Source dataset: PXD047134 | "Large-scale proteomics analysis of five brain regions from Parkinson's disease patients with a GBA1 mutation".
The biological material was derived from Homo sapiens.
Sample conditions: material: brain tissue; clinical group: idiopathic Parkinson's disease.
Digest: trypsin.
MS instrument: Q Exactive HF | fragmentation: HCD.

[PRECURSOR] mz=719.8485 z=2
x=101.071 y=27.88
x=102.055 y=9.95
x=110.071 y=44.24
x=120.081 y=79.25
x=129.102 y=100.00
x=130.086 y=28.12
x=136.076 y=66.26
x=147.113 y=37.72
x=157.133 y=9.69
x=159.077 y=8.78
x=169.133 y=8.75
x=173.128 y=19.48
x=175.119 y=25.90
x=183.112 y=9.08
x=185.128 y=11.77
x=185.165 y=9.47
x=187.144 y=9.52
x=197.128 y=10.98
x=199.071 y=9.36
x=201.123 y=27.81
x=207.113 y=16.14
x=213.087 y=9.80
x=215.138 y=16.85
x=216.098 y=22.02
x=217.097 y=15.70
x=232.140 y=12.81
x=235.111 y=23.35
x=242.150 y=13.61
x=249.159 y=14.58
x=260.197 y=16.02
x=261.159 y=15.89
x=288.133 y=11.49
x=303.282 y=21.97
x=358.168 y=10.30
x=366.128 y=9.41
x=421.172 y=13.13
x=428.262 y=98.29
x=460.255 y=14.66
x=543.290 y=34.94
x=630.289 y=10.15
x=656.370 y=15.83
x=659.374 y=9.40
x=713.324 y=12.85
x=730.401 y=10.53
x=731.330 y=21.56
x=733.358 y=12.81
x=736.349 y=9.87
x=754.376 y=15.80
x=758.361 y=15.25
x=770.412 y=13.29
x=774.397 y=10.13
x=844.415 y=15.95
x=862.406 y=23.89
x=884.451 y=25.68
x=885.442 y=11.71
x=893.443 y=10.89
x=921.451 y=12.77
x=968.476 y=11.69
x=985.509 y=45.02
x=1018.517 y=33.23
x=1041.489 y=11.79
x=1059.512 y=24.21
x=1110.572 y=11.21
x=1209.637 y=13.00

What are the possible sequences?
FSADPFDLEAQAK
Posterior probability: 99%

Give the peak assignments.
147.113 (y1+) | 659.374 (y6+) | 774.397 (y7+) | 1018.517 (y9+) | 235.111 (b2+) | 421.172 (b4+) | 129.102 (y1-H2O+) | 130.086 (y1-NH3+) | 201.123 (y2-NH3+) | 217.097 (b2-H2O+) | 288.133 (b3-H2O+) | 207.113 (a2+) | 101.071 (Imm-Q) | 102.055 (Imm-E) | 120.081 (Imm-F)

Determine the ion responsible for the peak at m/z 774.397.
m/z 774.397: y7+, the last 7 residues (DLEAQAK), charge 1+.

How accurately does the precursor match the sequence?
Theoretical m/z 719.8461; mass error +3.4 ppm.

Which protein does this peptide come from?
Protein DDI1 homolog 2 (DDI2, Q5TDH0), residues 193 to 205.

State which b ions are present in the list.
b2 and b4.